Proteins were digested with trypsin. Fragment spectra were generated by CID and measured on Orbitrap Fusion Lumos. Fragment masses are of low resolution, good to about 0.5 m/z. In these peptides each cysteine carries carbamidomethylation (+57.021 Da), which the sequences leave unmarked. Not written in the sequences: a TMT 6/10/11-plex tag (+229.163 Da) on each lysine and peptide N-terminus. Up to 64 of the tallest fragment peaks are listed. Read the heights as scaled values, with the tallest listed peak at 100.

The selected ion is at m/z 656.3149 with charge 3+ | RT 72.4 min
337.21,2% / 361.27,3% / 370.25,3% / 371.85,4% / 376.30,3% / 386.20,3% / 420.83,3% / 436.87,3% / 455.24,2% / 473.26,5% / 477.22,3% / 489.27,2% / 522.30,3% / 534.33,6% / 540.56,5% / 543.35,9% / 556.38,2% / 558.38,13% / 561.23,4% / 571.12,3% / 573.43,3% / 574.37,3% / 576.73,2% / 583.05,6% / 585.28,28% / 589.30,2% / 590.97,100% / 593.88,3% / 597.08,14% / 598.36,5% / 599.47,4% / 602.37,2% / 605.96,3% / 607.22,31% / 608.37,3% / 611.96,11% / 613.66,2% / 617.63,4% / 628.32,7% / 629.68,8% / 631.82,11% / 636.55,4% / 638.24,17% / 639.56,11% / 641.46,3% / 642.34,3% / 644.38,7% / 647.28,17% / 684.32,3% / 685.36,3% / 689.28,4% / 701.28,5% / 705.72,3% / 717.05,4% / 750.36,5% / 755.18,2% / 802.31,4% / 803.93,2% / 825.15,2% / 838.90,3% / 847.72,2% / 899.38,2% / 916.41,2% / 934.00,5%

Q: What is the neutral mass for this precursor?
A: 1965.923 Da, found by subtracting 1.00728 from the m/z and multiplying the difference by 3.

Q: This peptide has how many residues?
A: The peptide is 14 residues long.

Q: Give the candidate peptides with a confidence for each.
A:
1. AS[Phospho]FRS[Phospho]LNLQAESVR, 99%

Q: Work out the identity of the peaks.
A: 361.27 = y3, 370.25 = b2-H3PO4, 534.33 = b7-H3PO4++, 543.35 = y5-H2O, 561.23 = y5, 590.97 = b8-H3PO4++, 597.08 = b3-H2O, 639.56 = b8++, 689.28 = y6, 916.41 = y8

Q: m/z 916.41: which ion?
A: m/z 916.41 corresponds to y8, i.e. the last 8 residues (NLQAESVR), charge 1+.

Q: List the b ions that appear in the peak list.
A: b8.